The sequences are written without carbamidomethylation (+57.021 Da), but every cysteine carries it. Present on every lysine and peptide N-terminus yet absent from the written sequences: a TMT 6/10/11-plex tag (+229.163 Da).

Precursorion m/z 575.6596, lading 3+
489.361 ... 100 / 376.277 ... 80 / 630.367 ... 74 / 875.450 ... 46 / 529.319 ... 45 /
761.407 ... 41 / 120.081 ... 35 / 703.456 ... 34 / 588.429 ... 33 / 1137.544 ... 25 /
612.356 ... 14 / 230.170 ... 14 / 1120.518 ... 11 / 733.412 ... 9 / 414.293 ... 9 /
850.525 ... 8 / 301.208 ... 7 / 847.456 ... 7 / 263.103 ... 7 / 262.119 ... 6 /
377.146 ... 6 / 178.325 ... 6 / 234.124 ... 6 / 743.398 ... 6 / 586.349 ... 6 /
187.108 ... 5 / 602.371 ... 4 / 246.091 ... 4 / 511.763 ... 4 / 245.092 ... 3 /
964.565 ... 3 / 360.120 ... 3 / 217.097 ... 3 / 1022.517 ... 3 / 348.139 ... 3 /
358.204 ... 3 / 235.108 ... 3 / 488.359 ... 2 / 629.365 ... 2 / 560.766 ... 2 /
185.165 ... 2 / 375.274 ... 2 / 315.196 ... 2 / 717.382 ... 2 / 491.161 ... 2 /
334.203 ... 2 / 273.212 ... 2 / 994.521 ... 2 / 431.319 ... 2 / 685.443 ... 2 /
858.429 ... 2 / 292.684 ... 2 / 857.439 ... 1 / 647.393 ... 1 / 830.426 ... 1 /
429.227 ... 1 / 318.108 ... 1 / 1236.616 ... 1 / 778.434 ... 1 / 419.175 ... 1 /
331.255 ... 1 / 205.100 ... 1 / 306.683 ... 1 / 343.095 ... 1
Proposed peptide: ALDTMNFDVIK
P(correct): 99%
PTMs: only the fixed ones
Bonds covered: 10 of 10
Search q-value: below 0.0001
Measured neutral mass: 1723.957 Da
Fragment annotation:
489.36 → y2
376.28 → y1
630.37 → b4
875.45 → b6
529.32 → b3
761.41 → b5
120.08 → imm(F)
703.46 → y4
588.43 → y3
1137.54 → b8
612.36 → b4-H2O
230.17 → cleaved tag
1120.52 → b8-NH3
733.41 → a5
414.29 → b2
850.53 → y5
301.21 → b1
847.46 → a6
263.10 → internal-FD
262.12 → internal-NF
377.15 → internal-NFD
234.12 → internal-NF-CO
743.40 → b5-H2O
602.37 → a4
246.09 → internal-MN
964.57 → y6
1022.52 → b7
235.11 → internal-FD-CO
273.21 → a1
994.52 → a7
685.44 → y4-H2O
858.43 → b6-NH3
857.44 → b6-H2O
1236.62 → b9

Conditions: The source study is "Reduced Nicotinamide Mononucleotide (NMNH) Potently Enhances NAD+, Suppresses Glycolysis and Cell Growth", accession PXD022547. Organism: Homo sapiens. Sample details: material: cultured cells. Proteins were cut into peptides with trypsin. Measured on Orbitrap Fusion Lumos (HCD).